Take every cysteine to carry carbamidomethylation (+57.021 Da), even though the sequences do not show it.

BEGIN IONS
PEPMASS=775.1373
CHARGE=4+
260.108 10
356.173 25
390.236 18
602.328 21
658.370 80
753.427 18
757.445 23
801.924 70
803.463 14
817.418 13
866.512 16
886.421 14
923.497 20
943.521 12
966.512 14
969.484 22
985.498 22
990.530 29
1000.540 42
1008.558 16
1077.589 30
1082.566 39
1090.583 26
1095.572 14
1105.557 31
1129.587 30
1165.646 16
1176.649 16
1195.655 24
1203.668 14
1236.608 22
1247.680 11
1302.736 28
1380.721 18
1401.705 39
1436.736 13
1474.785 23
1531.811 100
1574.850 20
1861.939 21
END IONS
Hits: {"MAGELRPDVILLDGSEPYGVVSGVEAMHR": "90%"}
Modified residues: none | Molecular formula: C134H217N37O43S2 | Share of listed intensity explained: 19% | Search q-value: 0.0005 | From protein: Transcriptional regulatory protein LiaR (liaR1, A0ABY3YTB6) | Order not shown by the fragments: M1-G3, E4-V9, L12-E16, P17-V20, S22-R29
Annotated peaks:
- y8, 886.42
- y9 +V, 985.50
- y13, 1401.71
- b3 +MAG, 260.11
- b9, 969.48
- b10 +I, 1082.57
- b11 +L, 1195.66
- y21-H2O^2, 1105.56

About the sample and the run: The sample originates from Streptomyces rimosus subsp. rimosus. Experimental condition: material: cells. For digestion, trypsin was used. Spectra were acquired on Q Exactive HF. Where isotope peaks gave a fragment's charge, it was converted to its singly charged m/z.